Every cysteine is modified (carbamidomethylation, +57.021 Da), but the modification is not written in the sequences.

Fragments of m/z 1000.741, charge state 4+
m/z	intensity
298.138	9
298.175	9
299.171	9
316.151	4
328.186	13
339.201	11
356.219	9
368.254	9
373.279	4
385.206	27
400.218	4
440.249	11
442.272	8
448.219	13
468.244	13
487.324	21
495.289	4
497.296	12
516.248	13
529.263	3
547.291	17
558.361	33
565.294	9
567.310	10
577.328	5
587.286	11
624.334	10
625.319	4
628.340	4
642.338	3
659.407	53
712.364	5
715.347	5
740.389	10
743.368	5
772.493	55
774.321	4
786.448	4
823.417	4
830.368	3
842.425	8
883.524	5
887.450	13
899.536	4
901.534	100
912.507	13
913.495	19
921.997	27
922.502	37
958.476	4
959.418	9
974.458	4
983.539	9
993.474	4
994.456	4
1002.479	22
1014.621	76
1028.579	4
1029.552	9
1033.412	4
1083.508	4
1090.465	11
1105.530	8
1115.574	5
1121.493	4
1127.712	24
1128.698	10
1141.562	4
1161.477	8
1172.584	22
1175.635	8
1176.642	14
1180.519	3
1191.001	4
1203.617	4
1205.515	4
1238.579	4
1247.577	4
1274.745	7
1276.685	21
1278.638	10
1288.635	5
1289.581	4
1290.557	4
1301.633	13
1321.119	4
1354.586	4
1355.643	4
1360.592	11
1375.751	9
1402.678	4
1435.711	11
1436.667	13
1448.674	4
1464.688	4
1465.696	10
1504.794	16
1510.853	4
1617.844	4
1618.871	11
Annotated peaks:
298.138: internal LDS-H2O
299.171: internal ANI
316.151: internal LDS
328.186: b3
356.219: internal LIE
373.279: y3
385.206: b4
400.218: internal ITAN
442.272: y8-H2O++
487.324: y4
516.248: b5
558.361: y5
587.286: b6
659.407: y6
715.347: b7
772.493: y7
786.448: y14-H2O++
830.368: b8
883.524: y8-H2O
901.534: y8
959.418: b9
1014.621: y9
1090.465: b10
1127.712: y10
1161.477: b11
1205.515: b21++
1354.586: b24-NH3++
1360.592: b13
Sequence: DVLGMAQDEMAQAFEDWNKTELDSFLIEITANILK at M+1, probability 90%
Modifications: none
Chemical formula: C177H276N42O59S2
Theoretical neutral mass: 3997.9329 Da
Matched intensity: 46%
Bond coverage: 19 of 34
Precursor neutral mass: 3998.935 Da (M+1 peak)
Order taken from the database: D1-L3, Q12-A13, F14-E21, L22-F25, I33-K35

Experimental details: organism=Homo sapiens. Experimental condition: material: colon mucosal biopsy (sigmoid colon); clinical group: healthy; treatment: snap frozen; time: 0 min before stabilization; method: label-free nanoLC-MS/MS, Q Exactive Plus, positive HCD. The peptides come from proteins digested with trypsin. Fragmentation = HCD.